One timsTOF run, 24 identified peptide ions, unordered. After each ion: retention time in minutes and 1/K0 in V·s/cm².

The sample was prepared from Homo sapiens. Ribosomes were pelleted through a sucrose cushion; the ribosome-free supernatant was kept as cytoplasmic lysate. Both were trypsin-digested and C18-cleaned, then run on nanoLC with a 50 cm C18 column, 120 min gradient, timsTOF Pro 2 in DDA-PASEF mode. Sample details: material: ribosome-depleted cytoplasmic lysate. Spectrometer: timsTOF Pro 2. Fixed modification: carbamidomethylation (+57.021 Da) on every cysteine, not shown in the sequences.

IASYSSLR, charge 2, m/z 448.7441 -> 1/K0 0.801, RT 29.8 min
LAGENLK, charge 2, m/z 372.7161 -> 1/K0 0.738, RT 15.8 min
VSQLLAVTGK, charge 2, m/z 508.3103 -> 1/K0 0.821, RT 49.7 min
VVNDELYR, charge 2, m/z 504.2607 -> 1/K0 0.839, RT 31.0 min
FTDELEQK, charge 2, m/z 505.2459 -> 1/K0 0.818, RT 29.5 min
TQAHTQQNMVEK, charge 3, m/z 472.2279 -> 1/K0 0.734, RT 9.8 min
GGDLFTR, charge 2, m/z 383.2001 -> 1/K0 0.736, RT 32.2 min
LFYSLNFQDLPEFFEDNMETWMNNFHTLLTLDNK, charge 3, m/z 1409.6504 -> 1/K0 1.212, RT 106.6 min
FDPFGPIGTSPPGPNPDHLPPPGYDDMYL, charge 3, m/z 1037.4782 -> 1/K0 1.025, RT 104.4 min
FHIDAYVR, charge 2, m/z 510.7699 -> 1/K0 0.876, RT 48.3 min
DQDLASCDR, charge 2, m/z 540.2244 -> 1/K0 0.831, RT 15.1 min
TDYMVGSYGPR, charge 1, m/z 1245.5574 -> 1/K0 1.544, RT 47.3 min
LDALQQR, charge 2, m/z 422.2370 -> 1/K0 0.752, RT 21.9 min
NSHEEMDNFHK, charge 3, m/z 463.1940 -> 1/K0 0.743, RT 12.7 min
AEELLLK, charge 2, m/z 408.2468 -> 1/K0 0.759, RT 45.8 min
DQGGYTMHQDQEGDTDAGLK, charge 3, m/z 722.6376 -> 1/K0 0.891, RT 31.9 min
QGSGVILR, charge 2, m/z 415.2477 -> 1/K0 0.759, RT 27.3 min
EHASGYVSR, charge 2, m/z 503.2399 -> 1/K0 0.807, RT 9.5 min
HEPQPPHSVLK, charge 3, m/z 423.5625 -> 1/K0 0.775, RT 19.3 min
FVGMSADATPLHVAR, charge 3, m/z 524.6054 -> 1/K0 0.774, RT 60.8 min
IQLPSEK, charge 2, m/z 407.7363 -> 1/K0 0.763, RT 33.8 min
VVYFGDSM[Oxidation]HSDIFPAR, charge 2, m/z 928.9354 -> 1/K0 1.147, RT 67.8 min
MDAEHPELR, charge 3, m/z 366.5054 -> 1/K0 0.732, RT 23.6 min
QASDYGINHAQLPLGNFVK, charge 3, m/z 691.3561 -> 1/K0 0.951, RT 77.9 min